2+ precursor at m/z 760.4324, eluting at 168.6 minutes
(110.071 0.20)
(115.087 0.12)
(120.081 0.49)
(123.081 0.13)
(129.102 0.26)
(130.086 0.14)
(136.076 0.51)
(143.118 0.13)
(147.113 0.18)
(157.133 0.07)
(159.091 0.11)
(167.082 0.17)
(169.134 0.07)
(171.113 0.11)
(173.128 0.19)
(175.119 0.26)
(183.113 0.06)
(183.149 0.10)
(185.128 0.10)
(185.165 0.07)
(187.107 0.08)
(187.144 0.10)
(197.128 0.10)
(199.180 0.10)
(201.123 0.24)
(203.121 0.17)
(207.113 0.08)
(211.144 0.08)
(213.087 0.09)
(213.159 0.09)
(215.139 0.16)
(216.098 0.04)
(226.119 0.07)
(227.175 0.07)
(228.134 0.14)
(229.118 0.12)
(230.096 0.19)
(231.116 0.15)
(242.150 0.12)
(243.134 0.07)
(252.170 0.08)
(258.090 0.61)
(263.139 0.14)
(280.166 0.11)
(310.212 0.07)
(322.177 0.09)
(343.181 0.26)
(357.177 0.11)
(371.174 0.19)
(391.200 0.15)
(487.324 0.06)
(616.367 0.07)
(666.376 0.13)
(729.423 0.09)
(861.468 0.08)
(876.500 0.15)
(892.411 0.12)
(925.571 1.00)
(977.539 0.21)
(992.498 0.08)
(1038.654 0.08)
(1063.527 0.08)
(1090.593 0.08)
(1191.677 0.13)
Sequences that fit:
- [Gln->pyro-Glu]-QLPC[Carbamidomethyl]IPLVENLLK - 0.99
Formula: C70H118N16O19S | Mass error: +1.5 ppm | Explained intensity: 21% | Backbone bonds with an ion: 6 of 12 | From protein: Calmodulin-regulated spectrin-associated protein 2 (Camsap2, Q8C1B1) | Location: 227-239 | Protein's organism: Mus musculus | Order not fixed by the main ion series: Q1-P3, P6-V8, N10-L12
Peak identities: y1-H2O+ at 129.102 | y1-NH3+ at 130.086 | y1+ at 147.113 | a2+ at 197.128 | b2-H2O+ at 207.113 | b3+ at 322.177 | y4+ at 487.324 | y5+ at 616.367 | y8+ at 925.571 | y9+ at 1038.654

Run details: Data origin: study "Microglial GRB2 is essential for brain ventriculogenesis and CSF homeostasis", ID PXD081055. Material from Mus musculus was analysed. Conditions of this sample: material: whole brain; genotype: wild type (Grb2 fl/fl control). Proteolysis: trypsin. Acquisition details: instrument Q Exactive Plus, fragmentation HCD.